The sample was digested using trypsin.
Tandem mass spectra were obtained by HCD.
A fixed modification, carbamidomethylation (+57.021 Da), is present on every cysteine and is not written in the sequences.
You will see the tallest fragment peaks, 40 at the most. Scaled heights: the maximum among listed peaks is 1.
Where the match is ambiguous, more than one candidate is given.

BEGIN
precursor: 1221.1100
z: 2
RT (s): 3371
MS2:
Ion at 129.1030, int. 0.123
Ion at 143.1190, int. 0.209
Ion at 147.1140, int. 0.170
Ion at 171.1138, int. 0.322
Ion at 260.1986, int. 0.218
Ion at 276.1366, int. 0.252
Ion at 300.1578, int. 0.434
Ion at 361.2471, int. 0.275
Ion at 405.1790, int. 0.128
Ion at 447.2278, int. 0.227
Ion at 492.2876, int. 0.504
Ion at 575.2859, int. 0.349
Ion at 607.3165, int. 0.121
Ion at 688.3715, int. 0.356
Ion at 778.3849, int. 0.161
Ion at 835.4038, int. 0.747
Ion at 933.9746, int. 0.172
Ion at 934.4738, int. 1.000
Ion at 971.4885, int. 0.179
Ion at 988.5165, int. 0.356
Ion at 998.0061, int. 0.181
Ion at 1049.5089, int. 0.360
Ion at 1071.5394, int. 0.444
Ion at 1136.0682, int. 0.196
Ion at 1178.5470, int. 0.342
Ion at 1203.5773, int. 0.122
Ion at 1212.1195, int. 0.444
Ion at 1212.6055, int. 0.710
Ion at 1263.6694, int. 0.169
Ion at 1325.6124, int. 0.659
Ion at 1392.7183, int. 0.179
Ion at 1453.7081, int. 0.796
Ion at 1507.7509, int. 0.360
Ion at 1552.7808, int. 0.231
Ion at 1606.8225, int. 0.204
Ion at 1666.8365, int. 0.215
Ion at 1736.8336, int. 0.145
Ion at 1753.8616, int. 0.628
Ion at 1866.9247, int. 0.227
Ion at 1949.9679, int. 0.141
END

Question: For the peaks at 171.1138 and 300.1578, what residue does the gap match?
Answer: The gap is 129.0440, which matches glutamate (E), residue mass 129.0426.

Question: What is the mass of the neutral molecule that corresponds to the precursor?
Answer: A neutral mass of 2440.205 Da follows from (m/z − 1.00728) × 2.

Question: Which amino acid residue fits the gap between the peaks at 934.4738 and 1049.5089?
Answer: The gap is 115.0351, which matches aspartate (D), residue mass 115.0269.

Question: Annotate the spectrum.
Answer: y1-H2O at 129.1030; a2 at 143.1190; y1 at 147.1140; b2 at 171.1138; y2 at 260.1986; int FQ at 276.1366; b3 at 300.1578; y3 at 361.2471; int EFQ at 405.1790; b4 at 447.2278; y4 at 492.2876; b5 at 575.2859; y5 at 607.3165; b6 at 688.3715; y7 at 778.3849; y8 at 835.4038; y17 2+ at 933.9746; y9 at 934.4738; b9-NH3 at 971.4885; b9 at 988.5165; y18 2+ at 998.0061; y10 at 1049.5089; y19 2+ at 1071.5394; y20 2+ at 1136.0682; y11 at 1178.5470; precursor-NH3 2+ at 1212.6055; y12 at 1325.6124; b12 at 1392.7183; y13 at 1453.7081; b13 at 1507.7509; y14 at 1552.7808; b14 at 1606.8225; y15 at 1666.8365; y16-NH3 at 1736.8336; y16 at 1753.8616; y17 at 1866.9247

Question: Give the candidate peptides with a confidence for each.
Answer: GLEFQISNVKFEDVGGNDMTLK
ID confidence: firm, 99%

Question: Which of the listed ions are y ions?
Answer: y1, y2, y3, y4, y5, y7, y8, y9, y10, y11, y12, y13, y14, y15, y16, y17, y18, y19 and y20.

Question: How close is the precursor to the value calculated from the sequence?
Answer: That is an error of +4.5 ppm, since the calculated m/z is 1221.1045.

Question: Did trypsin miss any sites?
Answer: 1, after K10.

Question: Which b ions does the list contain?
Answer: b2, b3, b4, b5, b6, b9, b12, b13 and b14.